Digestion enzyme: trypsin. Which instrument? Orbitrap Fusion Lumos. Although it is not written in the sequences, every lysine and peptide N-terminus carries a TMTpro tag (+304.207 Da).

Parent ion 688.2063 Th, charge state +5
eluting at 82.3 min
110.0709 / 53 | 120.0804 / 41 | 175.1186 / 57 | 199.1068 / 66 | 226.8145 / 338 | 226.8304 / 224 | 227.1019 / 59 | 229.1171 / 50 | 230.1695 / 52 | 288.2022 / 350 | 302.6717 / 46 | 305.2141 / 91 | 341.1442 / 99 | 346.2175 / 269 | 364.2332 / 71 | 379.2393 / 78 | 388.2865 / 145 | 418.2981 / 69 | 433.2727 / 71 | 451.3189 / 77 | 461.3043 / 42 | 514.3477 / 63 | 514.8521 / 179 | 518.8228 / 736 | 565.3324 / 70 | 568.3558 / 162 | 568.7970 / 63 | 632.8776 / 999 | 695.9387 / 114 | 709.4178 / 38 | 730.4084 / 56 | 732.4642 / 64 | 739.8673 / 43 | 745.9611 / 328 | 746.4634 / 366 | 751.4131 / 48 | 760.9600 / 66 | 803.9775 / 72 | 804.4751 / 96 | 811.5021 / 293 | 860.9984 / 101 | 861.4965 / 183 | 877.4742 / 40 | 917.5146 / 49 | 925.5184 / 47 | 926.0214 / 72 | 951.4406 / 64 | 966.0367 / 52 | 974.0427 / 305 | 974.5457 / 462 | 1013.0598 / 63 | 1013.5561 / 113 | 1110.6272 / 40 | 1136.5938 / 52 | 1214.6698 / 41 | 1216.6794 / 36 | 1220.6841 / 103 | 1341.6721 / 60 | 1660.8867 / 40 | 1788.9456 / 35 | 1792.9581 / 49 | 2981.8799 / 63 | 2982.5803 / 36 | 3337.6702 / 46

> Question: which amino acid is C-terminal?
Arginine, symbol R.

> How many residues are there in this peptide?
Number of residues: 22.

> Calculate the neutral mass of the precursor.
3435.995 Da, i.e. (m/z − 1.00728) × 5.

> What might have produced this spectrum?
QGNKVELLPENSEFKPIVVDLR
Confidence in the match: high

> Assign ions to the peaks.
632.8776 -> b6 2+, 518.8228 -> b4 2+, 974.5457 -> y14 2+ iso1, 746.4634 -> b8 2+ iso1, 288.2022 -> y2, 745.9611 -> b8 2+, 974.0427 -> y14 2+, 811.5021 -> y7, 861.4965 -> y12 2+ iso1, 568.3558 -> b5 2+, 695.9387 -> y9 2+, 860.9984 -> y12 2+, 341.1442 -> internal PEN, 804.4751 -> y11 2+ iso1, 305.2141 -> cleaved tag, 803.9775 -> y11 2+, 926.0214 -> y13 2+ iso1, 433.2727 -> b1, 199.1068 -> internal PE-CO, 227.1019 -> internal PE, 175.1186 -> y1, 229.1171 -> internal VE, 925.5184 -> y13 2+, 120.0804 -> imm. F, 709.4178 -> internal EFK

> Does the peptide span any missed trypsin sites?
Yes, 1: after K4.